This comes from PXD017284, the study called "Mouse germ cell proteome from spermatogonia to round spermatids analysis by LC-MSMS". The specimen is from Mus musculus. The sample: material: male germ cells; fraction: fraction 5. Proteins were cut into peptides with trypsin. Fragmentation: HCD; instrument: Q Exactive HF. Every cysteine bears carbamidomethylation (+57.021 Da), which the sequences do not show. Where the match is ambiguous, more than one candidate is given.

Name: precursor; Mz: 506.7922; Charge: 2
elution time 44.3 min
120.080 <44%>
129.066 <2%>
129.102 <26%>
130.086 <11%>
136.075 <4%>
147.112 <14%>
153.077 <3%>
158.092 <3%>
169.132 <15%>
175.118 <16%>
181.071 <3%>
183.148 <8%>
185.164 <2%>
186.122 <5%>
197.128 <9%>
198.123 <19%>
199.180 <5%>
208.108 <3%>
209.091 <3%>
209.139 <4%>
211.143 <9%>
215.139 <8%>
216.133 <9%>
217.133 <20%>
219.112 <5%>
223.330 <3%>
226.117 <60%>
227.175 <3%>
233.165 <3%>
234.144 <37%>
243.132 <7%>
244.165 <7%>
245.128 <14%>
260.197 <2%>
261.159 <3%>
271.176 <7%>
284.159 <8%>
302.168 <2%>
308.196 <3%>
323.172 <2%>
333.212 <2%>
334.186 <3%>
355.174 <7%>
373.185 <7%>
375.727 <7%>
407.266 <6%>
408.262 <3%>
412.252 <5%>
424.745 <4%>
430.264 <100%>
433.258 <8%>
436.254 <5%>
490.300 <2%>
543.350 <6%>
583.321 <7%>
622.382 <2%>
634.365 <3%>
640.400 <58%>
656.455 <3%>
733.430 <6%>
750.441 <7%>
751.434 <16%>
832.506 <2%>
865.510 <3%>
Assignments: {"147.112": "y(1) +K", "234.144": "y(2) +S", "333.212": "y(3) +V", "430.264": "y(4) +P", "543.350": "y(5) +I", "640.400": "y(6) +P", "865.510": "y(8) +PQ", "433.258": "y(8)++", "245.128": "b(2) +FP", "373.185": "b(3) +Q", "583.321": "b(5) +PI", "129.102": "y(1)-H2O", "130.086": "y(1)-NH3", "216.133": "y(2)-H2O", "412.252": "y(4)-H2O", "750.441": "y(7)-H2O", "751.434": "y(7)-NH3", "375.727": "y(7)-H2O++", "424.745": "y(8)-NH3++", "355.174": "b(3)-H2O", "217.133": "a(2)", "169.132": "internal PV-CO", "183.148": "internal PI-CO", "197.128": "internal PV", "198.123": "internal PQ-CO", "211.143": "internal PI", "226.117": "internal PQ", "284.159": "internal PVS", "308.196": "internal PIP", "323.172": "internal PQP", "407.266": "internal PIPV", "436.254": "internal PQPI", "120.080": "immonium F"}
Best hit: FPQPIPVSK
ID confidence: 99%
Mods: none | Formula: C49H77N11O12 | Monoisotopic mass: 1011.5753 Da | Precursor mass error: -5.4 ppm | Explained intensity: 82% | Bonds covered: 8 of 8 | From protein: Mediator of RNA polymerase II transcription subunit 1 (Med1, Q925J9) | Species: Mus musculus | Residues the ladder does not order: none